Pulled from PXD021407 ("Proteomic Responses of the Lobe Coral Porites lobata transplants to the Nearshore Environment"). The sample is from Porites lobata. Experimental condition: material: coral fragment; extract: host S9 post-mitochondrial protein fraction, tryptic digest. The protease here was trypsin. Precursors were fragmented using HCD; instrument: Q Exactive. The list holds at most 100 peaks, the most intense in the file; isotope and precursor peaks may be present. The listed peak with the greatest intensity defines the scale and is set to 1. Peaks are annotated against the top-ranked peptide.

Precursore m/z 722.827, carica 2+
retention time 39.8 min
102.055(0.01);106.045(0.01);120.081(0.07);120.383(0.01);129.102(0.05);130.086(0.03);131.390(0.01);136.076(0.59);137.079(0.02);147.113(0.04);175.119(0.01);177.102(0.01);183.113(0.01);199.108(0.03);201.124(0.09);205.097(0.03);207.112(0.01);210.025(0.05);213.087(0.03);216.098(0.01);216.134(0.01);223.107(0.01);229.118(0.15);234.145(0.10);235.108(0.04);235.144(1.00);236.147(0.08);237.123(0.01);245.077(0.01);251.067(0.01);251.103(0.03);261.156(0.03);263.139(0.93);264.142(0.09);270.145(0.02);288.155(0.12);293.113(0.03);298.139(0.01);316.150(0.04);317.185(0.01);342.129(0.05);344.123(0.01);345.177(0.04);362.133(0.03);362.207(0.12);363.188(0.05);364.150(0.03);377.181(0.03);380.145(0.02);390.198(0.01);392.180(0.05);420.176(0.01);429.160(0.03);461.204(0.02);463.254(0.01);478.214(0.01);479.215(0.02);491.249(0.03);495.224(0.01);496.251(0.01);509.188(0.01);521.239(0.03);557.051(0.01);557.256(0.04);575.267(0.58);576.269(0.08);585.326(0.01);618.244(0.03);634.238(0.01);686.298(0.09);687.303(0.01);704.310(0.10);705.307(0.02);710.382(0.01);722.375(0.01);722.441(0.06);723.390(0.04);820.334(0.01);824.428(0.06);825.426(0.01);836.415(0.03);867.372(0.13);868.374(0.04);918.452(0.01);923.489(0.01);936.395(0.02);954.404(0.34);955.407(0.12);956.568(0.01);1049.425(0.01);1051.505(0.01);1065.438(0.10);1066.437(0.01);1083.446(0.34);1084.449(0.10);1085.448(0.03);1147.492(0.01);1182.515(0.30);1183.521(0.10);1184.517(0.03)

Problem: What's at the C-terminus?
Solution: Lysine (K)

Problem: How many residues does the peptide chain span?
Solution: 12 residues long.

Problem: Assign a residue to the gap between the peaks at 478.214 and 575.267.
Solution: Peak-to-peak difference 97.053; matches proline (P), residue mass 97.053.

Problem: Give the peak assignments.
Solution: 147.113 (y(1)), 234.145 (y(2)), 363.188 (y(3)), 478.214 (y(4)), 575.267 (y(5)), 704.310 (y(6)), 867.372 (y(7)), 954.404 (y(8)), 1083.446 (y(9)), 1182.515 (y(10)), 263.139 (b(2)), 362.207 (b(3)), 491.249 (b(4)), 129.102 (y(1)-H2O), 130.086 (y(1)-NH3), 216.134 (y(2)-H2O), 345.177 (y(3)-H2O), 557.256 (y(5)-H2O), 686.298 (y(6)-H2O), 936.395 (y(8)-H2O), 1065.438 (y(9)-H2O), 235.144 (a(2)), 463.254 (a(4)), 201.124 (VE-CO internal), 213.087 (PD internal), 223.107 (SY-CO internal), 229.118 (VE internal), 245.077 (DE internal), 251.103 (SY internal), 293.113 (YE internal), 298.139 (VES-H2O internal), 316.150 (VES internal), 342.129 (EPD internal), 362.133 (ESY-H2O internal), 380.145 (ESY internal), 392.180 (YVE internal), 429.160 (PDES internal), 479.215 (YVES internal), 509.188 (ESYE internal), 102.055 (immonium E), 136.076 (immonium Y), 137.079 (immonium Y isotope), 236.147 (a(2) isotope), 264.142 (b(2) isotope), 576.269 (y(5) isotope), 687.303 (y(6)-H2O isotope), 705.307 (y(6) isotope), 868.374 (y(7) isotope), 955.407 (y(8) isotope), 1066.437 (y(9)-H2O isotope), 1084.449 (y(9) isotope), 1085.448 (y(9) 2nd isotope), 1183.521 (y(10) isotope), 1184.517 (y(10) 2nd isotope)

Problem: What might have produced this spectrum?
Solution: VYVESYEPDESK
Chance of being right: 99%
Alternatives: none close

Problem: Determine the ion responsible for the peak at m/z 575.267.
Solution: The peak at m/z 575.267 is y(5): the last 5 residues (PDESK), charge 1+.